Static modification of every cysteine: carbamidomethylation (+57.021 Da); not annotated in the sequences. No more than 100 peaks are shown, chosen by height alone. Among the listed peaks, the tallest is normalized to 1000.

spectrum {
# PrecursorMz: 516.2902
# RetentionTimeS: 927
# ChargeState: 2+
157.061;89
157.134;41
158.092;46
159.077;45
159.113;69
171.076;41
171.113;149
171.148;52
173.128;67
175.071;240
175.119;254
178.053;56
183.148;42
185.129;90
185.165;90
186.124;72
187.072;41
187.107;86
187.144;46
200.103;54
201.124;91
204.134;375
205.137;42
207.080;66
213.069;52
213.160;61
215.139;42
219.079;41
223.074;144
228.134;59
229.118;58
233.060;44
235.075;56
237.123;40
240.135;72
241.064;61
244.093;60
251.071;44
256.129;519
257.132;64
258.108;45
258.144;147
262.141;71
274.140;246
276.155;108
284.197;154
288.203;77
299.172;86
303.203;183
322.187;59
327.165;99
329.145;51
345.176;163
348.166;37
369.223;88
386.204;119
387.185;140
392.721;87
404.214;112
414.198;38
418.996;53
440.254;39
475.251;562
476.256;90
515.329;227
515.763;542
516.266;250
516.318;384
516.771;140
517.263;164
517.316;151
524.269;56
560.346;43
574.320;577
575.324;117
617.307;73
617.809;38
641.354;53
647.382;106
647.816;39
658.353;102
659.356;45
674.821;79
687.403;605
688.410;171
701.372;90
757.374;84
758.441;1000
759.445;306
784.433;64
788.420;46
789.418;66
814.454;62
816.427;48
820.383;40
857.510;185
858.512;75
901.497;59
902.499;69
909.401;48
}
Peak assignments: y2 +EK (276.155) | y3 +Q (404.214) | y4 +A (475.251) | y5 +V (574.320) | y6 +L (687.403) | y7 +A (758.441) | y8 +V (857.510) | b2 +SS (175.071) | b3 +V (274.140) | b4 +A (345.176) | y2-H2O (258.144) | y3-H2O (386.204) | y3-NH3 (387.185) | b2-H2O (157.061) | b3-H2O (256.129) | b4-H2O (327.165) | b5-H2O (440.254) | internal AL-CO (157.134) | internal SV-CO (159.113) | internal VA (171.113) | internal AL (185.129) | internal LV-CO (185.165) | internal SV (187.107) | internal AQ (200.103) | internal LV (213.160) | internal QE (258.108) | internal VAL (284.197) | internal VAQ (299.172) | internal AQE (329.145) | b3-H2O M+1 (257.132) | y4 M+1 (476.256) | y5 M+1 (575.324) | y6 M+1 (688.410) | y7 M+1 (759.445) | y8 M+1 (858.512)
Assignment: SSVALVAQEK (very strong)
Modified residues: none
Bonds covered: 7 of 9
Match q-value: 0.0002
Precursor neutral mass: 1030.566 Da

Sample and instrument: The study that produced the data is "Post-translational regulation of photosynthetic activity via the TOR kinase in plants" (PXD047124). The sample under study is from Nicotiana benthamiana. Experimental condition: material: leaf; treatment: biotin labelling; time: 30 min; extract: streptavidin enrichment of biotinylated proteins. The proteins had been digested by trypsin. Acquisition details: instrument Q Exactive, fragmentation HCD.